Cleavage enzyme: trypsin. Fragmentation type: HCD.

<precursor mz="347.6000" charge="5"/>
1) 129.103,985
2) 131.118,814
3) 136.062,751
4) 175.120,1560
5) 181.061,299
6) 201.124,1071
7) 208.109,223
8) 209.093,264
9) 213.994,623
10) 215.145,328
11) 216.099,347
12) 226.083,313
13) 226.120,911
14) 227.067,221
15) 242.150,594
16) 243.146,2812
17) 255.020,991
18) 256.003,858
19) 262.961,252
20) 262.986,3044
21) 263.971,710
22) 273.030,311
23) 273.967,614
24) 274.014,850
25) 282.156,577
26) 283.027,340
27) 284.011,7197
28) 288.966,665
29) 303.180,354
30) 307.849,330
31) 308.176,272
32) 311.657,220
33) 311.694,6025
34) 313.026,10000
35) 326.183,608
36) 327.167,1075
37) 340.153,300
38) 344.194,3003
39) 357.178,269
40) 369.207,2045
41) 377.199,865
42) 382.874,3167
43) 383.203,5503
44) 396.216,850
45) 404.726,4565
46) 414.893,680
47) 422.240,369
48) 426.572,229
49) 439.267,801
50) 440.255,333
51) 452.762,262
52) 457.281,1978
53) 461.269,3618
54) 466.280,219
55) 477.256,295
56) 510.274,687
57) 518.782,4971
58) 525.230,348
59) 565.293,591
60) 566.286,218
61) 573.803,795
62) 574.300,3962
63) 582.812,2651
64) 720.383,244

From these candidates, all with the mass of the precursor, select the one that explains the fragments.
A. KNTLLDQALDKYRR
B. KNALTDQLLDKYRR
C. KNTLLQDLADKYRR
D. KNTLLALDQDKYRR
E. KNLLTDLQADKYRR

Answer: C
For the b and y ions, the match counts are 10 for A, 4 for B, 12 for C, 8 for D and 6 for E.

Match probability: 99%
Assigned peaks: 311.694: y4^2 | 518.782: y8^2 | 404.726: y6^2 | 574.300: y9-NH3^2 | 461.269: y7^2 | 344.194: b3 | 243.146: b2 | 582.812: y9^2 | 369.207: y5^2 | 457.281: b4 | 175.120: y1 | 327.167: b3-NH3 | 226.120: b2-NH3 | 396.216: y6-NH3^2 | 439.267: b4-H2O | 573.803: y9-H2O^2 | 510.274: y8-NH3^2 | 326.183: b3-H2O | 242.150: internal-LQ | 303.180: y4-NH3^2 | 216.099: internal-NT | 440.255: b4-NH3 | 307.849: y7^3 | 477.256: y3-NH3 | 357.178: internal-LQD | 720.383: y5-NH3 | 426.572: y10^3